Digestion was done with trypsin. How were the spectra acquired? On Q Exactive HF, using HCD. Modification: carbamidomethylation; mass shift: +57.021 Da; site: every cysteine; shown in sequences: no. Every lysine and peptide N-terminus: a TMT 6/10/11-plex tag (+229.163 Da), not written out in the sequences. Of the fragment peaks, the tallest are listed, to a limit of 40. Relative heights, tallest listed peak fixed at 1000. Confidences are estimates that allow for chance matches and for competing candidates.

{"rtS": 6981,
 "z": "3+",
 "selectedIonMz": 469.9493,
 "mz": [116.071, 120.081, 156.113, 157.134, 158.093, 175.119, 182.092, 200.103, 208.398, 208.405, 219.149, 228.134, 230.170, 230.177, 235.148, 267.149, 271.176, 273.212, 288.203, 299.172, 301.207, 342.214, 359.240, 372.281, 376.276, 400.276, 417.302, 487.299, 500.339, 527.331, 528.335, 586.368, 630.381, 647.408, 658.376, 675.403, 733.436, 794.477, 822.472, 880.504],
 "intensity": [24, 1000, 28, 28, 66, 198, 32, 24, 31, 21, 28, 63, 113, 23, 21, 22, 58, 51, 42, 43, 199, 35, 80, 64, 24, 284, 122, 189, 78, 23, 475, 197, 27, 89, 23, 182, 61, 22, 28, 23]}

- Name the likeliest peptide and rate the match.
  AVQFFVQALR (99%)

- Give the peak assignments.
  immonium F 120.081
y1-NH3 158.093
y1 175.119
int(QA) 200.103
int(VQ) 228.134
intact tag 230.170
y2-NH3 271.176
a1 273.212
y2 288.203
int(VQA) 299.172
b1 301.207
y3-NH3 342.214
y3 359.240
a2 372.281
b2 400.276
y4 487.299
a3 500.339
b3 528.335
y5 586.368
a4 647.408
b4-NH3 658.376
b4 675.403
y6 733.436
a5 794.477
b5 822.472
y7 880.504

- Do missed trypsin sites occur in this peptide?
  None present.